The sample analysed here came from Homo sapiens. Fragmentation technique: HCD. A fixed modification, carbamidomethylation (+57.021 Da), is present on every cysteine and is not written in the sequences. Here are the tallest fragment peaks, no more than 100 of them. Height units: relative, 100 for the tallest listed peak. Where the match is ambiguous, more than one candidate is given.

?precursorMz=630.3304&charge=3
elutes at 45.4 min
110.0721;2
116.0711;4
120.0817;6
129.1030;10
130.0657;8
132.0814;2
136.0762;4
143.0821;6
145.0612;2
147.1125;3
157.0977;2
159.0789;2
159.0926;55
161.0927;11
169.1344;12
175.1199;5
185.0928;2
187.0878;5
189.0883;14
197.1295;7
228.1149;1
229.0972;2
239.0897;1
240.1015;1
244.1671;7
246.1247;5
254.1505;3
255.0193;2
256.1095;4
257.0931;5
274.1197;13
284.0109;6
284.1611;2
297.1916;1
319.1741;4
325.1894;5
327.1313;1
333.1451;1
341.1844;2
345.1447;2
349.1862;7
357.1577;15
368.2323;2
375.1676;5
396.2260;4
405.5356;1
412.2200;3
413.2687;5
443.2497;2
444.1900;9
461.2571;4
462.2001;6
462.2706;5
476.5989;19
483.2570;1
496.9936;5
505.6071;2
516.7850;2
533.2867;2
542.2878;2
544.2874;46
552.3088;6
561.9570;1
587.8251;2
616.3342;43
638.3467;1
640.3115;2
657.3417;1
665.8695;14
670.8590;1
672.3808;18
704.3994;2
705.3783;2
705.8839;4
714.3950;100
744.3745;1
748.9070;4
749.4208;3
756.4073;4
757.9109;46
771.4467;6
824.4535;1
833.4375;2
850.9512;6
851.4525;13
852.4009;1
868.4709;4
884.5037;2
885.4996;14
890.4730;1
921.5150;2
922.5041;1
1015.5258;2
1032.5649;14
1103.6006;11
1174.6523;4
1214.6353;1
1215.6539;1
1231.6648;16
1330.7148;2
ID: TSWSPVGAAFNVKPQGSR
Estimated confidence: confident, 99%
Modified residues: none
Precursor error: +5.4 ppm
Matched intensity: 79%
Protein match: Mitochondrial intermediate peptidase (MIPEP, Q99797)
Residues: 38-55
Protein's organism: Homo sapiens
Measured neutral mass: 1887.969 Da
Residues whose order the peaks leave open: T1-S2, P14-Q15, G16-S17
Peaks accounted for: 120.0817 is immonium F, 129.1030 is VG-28 internal, 143.0821 is AA internal, 145.0612 is GS internal, 157.0977 is VG internal, 159.0926 is immonium W, 161.0927 is a(2), 169.1344 is PV-28 internal, 175.1199 is y(1), 185.0928 is SP internal, 189.0883 is b(2), 197.1295 is PV internal, 246.1247 is SW-28 internal, 254.1505 is PVG internal, 256.1095 is SW-18 internal, 274.1197 is SW internal, 284.1611 is SPV internal, 319.1741 is y(3), 325.1894 is PVGA internal, 341.1844 is SPVG internal, 357.1577 is b(3)-18, 375.1676 is b(3), 396.2260 is PVGAA internal, 443.2497 is y(8)^2, 444.1900 is b(4)-18, 462.2001 is b(4), 505.6071 is y(15)^3, 516.7850 is y(9)^2, 544.2874 is y(5), 552.3088 is y(10)^2, 587.8251 is y(11)^2, 616.3342 is y(12)^2, 640.3115 is b(6)-18, 665.8695 is y(13)^2, 672.3808 is y(6), 705.8839 is y(14)-17^2, 714.3950 is y(14)^2, 748.9070 is y(15)-18^2, 757.9109 is y(15)^2, 771.4467 is y(7), 850.9512 is y(16)^2, 851.4525 is y(16)^2 13C, 868.4709 is y(8)-17, 885.4996 is y(8), 1032.5649 is y(9), 1103.6006 is y(10), 1214.6353 is y(12)-17, 1231.6648 is y(12)